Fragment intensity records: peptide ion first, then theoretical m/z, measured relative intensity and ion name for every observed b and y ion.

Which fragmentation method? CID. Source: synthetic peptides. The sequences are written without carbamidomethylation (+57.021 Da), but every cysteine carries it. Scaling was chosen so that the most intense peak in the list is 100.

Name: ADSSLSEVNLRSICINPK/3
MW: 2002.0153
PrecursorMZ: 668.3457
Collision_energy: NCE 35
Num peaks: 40
187.071 1 b2
236.150 1 y4 2+
244.166 1 y2
274.103 2 b3
316.165 1 y5 2+
358.208 1 y3
361.135 1 b4
372.707 1 y6 2+
416.223 1 y7 2+
471.293 1 y4
474.219 7 b5
494.274 5 y8 2+
550.816 3 y9 2+
561.251 3 b6
586.799 6 b11 2+
607.837 10 y10 2+
630.315 6 b12 2+
631.323 8 y5
657.372 19 y11 2+
686.857 1 b13 2+
690.294 2 b7
721.893 19 y12 2+
744.407 2 y6
765.409 100 y13 2+
766.872 5 b14 2+
789.362 2 b8
821.951 34 y14 2+
823.414 3 b15 2+
831.439 14 y7
865.467 16 y15 2+
903.405 1 b9
908.983 34 y16 2+
928.962 1 b17 2+
966.496 1 y17 2+
987.540 1 y8
1016.490 1 b10
1100.625 1 y9
1172.591 1 b11
1259.623 1 b12
1372.707 1 b13

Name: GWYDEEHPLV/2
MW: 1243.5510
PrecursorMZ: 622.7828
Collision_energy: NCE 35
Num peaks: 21
231.170 3 y2
244.108 48 b2
328.223 12 y3
362.187 9 y6 2+
407.171 16 b3
459.175 1 b7 2+
465.282 17 y4
501.232 39 y8 2+
507.701 3 b8 2+
522.198 9 b4
564.243 32 b9 2+
594.272 34 y9 2+
594.325 34 y5
651.241 9 b5
723.367 17 y6
780.284 11 b6
838.394 62 y7
917.342 16 b7
1001.457 100 y8
1014.395 1 b8
1127.479 7 b9

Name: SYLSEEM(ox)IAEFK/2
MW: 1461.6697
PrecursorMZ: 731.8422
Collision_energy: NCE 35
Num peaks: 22
251.103 21 b2
294.181 27 y2
364.187 20 b3
423.224 41 y3
442.215 4 y7 2+
451.219 9 b4
494.261 33 y4
550.252 4 y9 2+
580.261 7 b5
606.794 100 y10 2+
688.326 11 y11 2+
709.304 25 b6
754.380 14 y6
856.339 9 b7
883.423 31 y7
969.423 18 b8
1012.466 25 y8
1040.460 52 b9
1099.498 98 y9
1169.503 41 b10
1212.582 21 y10
1316.572 14 b11

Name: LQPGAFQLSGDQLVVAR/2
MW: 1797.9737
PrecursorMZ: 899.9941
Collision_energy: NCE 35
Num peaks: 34
339.203 1 b3
345.224 37 y3
396.224 1 b4
429.246 1 y8 2+
444.293 13 y4
467.261 8 b5
472.762 1 y9 2+
529.304 1 y10 2+
557.377 9 y5
593.333 1 y11 2+
614.330 28 b6
685.436 25 y6
702.386 2 y13 2+
730.896 1 y14 2+
742.388 15 b7
800.462 10 y7
843.452 8 y16 2+
855.472 33 b8
857.484 53 y8
942.504 16 b9
944.516 100 y9
999.526 4 b10
1057.600 58 y10
1114.553 13 b11
1185.659 41 y11
1242.611 5 b12
1332.727 40 y12
1355.695 9 b13
1403.764 6 y13
1454.764 26 b14
1460.786 5 y14
1553.832 13 b15
1557.838 78 y15
1624.869 6 b16

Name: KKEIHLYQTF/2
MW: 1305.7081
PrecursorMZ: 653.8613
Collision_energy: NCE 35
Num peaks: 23
257.197 3 b2
267.134 12 y2
375.237 11 b6 2+
386.240 6 b3
395.193 6 y3
404.703 1 y6 2+
456.769 4 b7 2+
461.245 2 y7 2+
499.324 14 b4
520.798 46 b8 2+
558.256 9 y4
571.322 100 b9 2+
589.814 10 y9 2+
636.383 72 b5
671.340 4 y5
749.467 41 b6
808.399 24 y6
912.530 30 b7
921.483 5 y7
1040.589 23 b8
1050.526 8 y8
1141.636 1 b9
1178.620 10 y9

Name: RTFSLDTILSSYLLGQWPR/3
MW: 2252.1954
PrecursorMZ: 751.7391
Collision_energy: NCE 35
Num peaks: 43
258.156 3 b2
272.172 19 y2
293.658 3 y4 2+
303.174 1 b5 2+
322.169 3 y5 2+
405.224 2 b3
411.211 2 b7 2+
435.253 3 y7 2+
458.251 39 y3
492.257 8 b4
524.295 11 b9 2+
560.301 5 y9 2+
567.811 6 b10 2+
586.310 29 y4
603.817 9 y10 2+
605.341 11 b5
611.327 5 b11 2+
643.331 100 y5
660.359 14 y11 2+
692.859 43 b12 2+
720.367 25 b6
756.415 7 y6
767.425 3 y13 2+
805.943 59 b14 2+
821.415 7 b7
834.454 16 b15 2+
869.499 18 y7
881.480 2 y15 2+
898.483 53 b16 2+
924.996 5 y16 2+
934.499 17 b8
1032.562 8 y8
1040.049 9 b18 2+
1047.583 8 b9
1049.054 6 y18 2+
1119.595 4 y9
1134.615 4 b10
1206.627 2 y10
1221.647 2 b11
1319.711 1 y11
1384.711 2 b12
1497.795 2 b13
1667.900 1 b15

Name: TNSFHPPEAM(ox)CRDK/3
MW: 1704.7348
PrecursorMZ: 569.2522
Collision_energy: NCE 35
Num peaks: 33
216.098 9 b2
262.140 1 y2
289.639 1 y4 2+
294.132 1 b5 2+
303.130 3 b3
342.659 1 b6 2+
363.157 1 y5 2+
391.185 1 b7 2+
398.676 18 y6 2+
418.241 1 y3
450.198 8 b4
463.197 3 y7 2+
491.225 2 b9 2+
511.723 5 y8 2+
578.271 2 y4
587.257 9 b5
628.779 21 y10 2+
644.758 1 b11 2+
684.310 2 b6
702.313 27 y11 2+
725.307 1 y5
745.829 100 y12 2+
780.322 7 b13 2+
781.363 14 b7
796.344 2 y6
802.851 8 y13 2+
910.405 6 b8
925.387 1 y7
981.442 1 b9
1022.439 1 y8
1119.492 5 y9
1128.478 1 b10
1288.509 1 b11

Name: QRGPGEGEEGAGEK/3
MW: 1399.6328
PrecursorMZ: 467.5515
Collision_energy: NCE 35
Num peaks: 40
147.113 5 y1
167.092 1 y3 2+
202.611 1 y4 2+
220.124 1 b4 2+
231.121 1 y5 2+
248.635 3 b5 2+
276.155 3 y2
285.167 8 b2
295.643 13 y6 2+
313.156 25 b6 2+
333.177 55 y3
341.667 14 b7 2+
342.188 9 b3
360.164 3 y7 2+
388.675 44 y8 2+
404.214 18 y4
406.188 60 b8 2+
439.241 2 b4
453.196 29 y9 2+
470.710 1 b9 2+
481.707 4 y10 2+
496.263 10 b5
499.220 14 b10 2+
530.233 6 y11 2+
534.739 22 b11 2+
558.744 15 y12 2+
563.250 6 b12 2+
590.278 100 y6
625.305 37 b6
627.771 24 b13 2+
636.794 8 y13 2+
682.327 10 b7
719.321 18 y7
776.342 42 y8
811.369 11 b8
905.385 2 y9
940.412 1 b9
962.406 1 y10
997.433 1 b10
1068.470 1 b11